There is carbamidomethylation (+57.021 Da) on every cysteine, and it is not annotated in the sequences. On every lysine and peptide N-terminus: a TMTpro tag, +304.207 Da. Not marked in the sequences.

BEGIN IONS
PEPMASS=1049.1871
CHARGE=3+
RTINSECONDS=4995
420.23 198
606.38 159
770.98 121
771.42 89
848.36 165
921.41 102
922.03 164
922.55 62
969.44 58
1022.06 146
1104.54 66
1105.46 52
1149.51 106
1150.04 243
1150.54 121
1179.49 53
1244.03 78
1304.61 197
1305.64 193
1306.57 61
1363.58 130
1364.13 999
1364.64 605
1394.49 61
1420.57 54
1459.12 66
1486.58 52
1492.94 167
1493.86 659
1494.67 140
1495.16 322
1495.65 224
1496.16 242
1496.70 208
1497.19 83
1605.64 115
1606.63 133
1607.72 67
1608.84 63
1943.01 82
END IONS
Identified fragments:
y9	1104.54
y11	1304.61
y14	1605.64
y17²⁺	1150.04
y21²⁺	1364.13
b1	420.23
b5	848.36
b8²⁺	770.98
b11²⁺	921.41
b15²⁺	1179.49
b16²⁺	1244.03
b19²⁺	1394.49
b21²⁺	1486.58
b20-H2O²⁺	1420.57
y9 isotope	1105.46
y11 isotope	1305.64
y14 isotope	1606.63
Possible sequences:
#1 DPESDKFIGEDAEWEEATEALR, 90%
Modifications: only the fixed ones | Calculated monoisotopic mass: 3144.5384 Da | Mass error: +0.3 ppm | Share of listed intensity explained: 42% | Cleavages seen: 9 of 21 | Protein: Threonine--tRNA ligase (thrS, A0A291Q4A5) | Position in protein: 443-464 | Protein's organism: Streptomyces formicae | Observed mass: 3144.539 Da

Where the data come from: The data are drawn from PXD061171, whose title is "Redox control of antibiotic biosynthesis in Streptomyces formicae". Sample source (organism): Streptomyces formicae. Conditions of this sample: material: whole-cell biomass; medium: SFM agar; time: 5 days growth. Cleaved with trypsin. Setup: Orbitrap Eclipse, CID. Fragments were measured at unit resolution, so match them within 0.5 m/z.